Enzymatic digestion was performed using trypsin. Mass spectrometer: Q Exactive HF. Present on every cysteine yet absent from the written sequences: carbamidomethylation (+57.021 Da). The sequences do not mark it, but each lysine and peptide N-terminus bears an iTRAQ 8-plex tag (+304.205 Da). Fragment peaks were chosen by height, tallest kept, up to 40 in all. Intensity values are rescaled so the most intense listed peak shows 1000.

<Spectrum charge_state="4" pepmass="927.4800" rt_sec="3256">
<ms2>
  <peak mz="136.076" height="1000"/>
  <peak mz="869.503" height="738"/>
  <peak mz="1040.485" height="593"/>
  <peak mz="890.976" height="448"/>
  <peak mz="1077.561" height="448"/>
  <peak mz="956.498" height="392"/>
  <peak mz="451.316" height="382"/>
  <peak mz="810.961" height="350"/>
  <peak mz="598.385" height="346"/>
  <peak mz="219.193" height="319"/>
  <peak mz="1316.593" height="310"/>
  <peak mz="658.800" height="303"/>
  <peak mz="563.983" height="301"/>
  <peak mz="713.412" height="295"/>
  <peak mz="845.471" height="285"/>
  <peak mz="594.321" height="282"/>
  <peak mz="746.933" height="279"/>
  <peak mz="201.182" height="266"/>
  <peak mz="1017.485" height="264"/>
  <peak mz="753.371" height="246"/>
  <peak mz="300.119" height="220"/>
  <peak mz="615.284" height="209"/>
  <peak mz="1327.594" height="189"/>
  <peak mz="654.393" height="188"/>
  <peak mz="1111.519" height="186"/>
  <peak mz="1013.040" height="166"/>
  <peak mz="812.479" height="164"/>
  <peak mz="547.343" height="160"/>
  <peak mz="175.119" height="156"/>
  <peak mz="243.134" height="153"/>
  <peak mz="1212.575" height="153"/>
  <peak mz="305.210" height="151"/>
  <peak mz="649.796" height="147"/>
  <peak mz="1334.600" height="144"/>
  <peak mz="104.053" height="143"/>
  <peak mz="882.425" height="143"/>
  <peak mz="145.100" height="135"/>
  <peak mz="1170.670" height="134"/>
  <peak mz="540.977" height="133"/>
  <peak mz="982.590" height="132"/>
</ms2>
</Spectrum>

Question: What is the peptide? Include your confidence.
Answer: KQVEVDGQQCMLEILDTAGTEQFTAMR (0.90)

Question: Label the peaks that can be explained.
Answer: 1040.485 (y9); 890.976 (b10(2+)); 1077.561 (b13(2+)); 956.498 (b11(2+)); 810.961 (b9(2+)); 746.933 (b8(2+)); 753.371 (y6); 1327.594 (y12); 654.393 (b6(2+)); 1111.519 (y10); 1013.040 (b12(2+)); 547.343 (b4(2+)); 175.119 (y1); 1212.575 (y11); 305.210 (intact tag); 104.053 (imm M)